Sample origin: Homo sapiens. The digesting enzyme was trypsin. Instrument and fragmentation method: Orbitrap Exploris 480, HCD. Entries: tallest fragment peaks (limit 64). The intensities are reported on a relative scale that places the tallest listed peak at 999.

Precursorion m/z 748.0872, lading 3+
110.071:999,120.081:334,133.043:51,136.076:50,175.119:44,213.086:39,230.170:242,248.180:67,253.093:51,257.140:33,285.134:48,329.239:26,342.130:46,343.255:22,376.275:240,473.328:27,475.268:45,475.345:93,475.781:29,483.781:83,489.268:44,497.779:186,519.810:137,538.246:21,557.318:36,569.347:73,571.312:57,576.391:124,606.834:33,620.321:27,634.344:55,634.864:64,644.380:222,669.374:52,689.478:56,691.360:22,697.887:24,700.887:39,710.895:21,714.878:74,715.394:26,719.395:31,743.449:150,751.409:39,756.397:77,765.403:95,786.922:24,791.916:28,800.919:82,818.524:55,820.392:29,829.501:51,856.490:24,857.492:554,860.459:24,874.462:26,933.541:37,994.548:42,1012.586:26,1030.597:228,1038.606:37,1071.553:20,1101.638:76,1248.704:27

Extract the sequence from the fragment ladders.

A precursor at m/z 748.0872 with charge 3+ means a neutral mass of 2241.240 Da.

y fragments, read from the C-terminus, starting with one water and one proton (19.018):
y1 376.275: +357.257 = K(+229.16)
y2 475.345: +99.070 = V
y3 576.391: +101.046 = T
y4 689.478: +113.087 = L/I
y5 818.524: +129.046 = E
y6 933.541: +115.017 = D
y7 1030.597: +97.056 = P
y8 1101.638: +71.041 = A
y9 1248.704: +147.066 = F
Gap from the last y ion to MH+: 993.54 = residues not identified by this step

b ions, from the N-terminus, starting at a proton (1.007):
b1 329.239: +328.232 = V with the terminal +229.16
b? 644.380: +315.141 = a gap (could be E + W, in either order)
b? 743.449: +99.069 = V
b? 857.492: +114.043 = N
b? 994.548: +137.056 = H

From these steps alone: [TMT6plex]-V<gap 315.141>VNHFAPDELTVK[TMT6plex]. L stands for leucine or isoleucine, which have the same mass.

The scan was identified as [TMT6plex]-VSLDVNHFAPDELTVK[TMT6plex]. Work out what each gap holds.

Gap 315.141 -> SLD (315.143)
Peptide mass: 2241.241 Da (calculated).

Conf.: 0.99
Peak assignments: {"y_1": 376.275, "y_2": 475.345, "y_3": 576.391, "y_4": 689.478, "y_5": 818.524, "y_6": 933.541, "y_7": 1030.597, "y_8": 1101.638, "y_9": 1248.704, "b_1": 329.239, "b_4": 644.380, "b_5": 743.449, "b_6": 857.492, "b_7": 994.548, "b_7^2": 497.779, "b_8^2": 571.312, "b_9^2": 606.834, "y_7-H2O": 1012.586, "b_7-NH3^2": 489.268, "a_6": 829.501, "internal PD": 213.086, "internal HF-CO": 257.140, "internal HF": 285.134, "internal PDE": 342.130, "immonium H": 110.071, "immonium F": 120.081, "cleaved tag": 230.170}